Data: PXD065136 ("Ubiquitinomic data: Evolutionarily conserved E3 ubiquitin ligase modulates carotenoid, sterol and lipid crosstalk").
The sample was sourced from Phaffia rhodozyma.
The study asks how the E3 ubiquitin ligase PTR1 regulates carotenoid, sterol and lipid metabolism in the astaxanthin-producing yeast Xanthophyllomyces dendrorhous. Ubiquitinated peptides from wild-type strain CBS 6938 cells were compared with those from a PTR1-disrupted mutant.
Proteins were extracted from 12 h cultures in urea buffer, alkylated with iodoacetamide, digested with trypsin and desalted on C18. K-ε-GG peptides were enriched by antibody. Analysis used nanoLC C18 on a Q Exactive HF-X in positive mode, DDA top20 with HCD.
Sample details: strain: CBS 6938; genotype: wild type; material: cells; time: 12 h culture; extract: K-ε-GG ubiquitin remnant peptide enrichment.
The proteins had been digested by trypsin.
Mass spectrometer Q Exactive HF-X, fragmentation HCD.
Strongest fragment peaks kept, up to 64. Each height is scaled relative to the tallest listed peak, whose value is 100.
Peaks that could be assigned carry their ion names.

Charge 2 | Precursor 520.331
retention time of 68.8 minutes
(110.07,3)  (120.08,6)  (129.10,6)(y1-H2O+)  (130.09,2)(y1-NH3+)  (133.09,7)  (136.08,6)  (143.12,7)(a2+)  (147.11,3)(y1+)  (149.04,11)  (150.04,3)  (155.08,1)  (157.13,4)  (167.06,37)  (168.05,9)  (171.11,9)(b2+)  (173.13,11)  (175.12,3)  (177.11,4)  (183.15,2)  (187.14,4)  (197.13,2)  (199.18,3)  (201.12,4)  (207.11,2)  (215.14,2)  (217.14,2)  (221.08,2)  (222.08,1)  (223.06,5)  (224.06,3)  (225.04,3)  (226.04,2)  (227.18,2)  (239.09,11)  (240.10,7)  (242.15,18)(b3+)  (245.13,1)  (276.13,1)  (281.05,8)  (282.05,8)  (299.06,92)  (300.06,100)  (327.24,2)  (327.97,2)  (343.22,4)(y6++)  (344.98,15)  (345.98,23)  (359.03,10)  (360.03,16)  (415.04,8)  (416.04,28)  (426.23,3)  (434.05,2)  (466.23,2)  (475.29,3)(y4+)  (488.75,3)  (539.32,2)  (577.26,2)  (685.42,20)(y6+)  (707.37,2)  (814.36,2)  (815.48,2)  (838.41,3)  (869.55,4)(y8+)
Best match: AVAIPISQLK - 90%
Modifications: none; Calculated monoisotopic mass: 1038.6437 Da; Share of listed intensity explained: 13%; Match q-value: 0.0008; Species: Phaffia rhodozyma; Neutral mass: 1038.647 Da; Order not shown by the fragments: A1-V2, P5-I6, S7-L9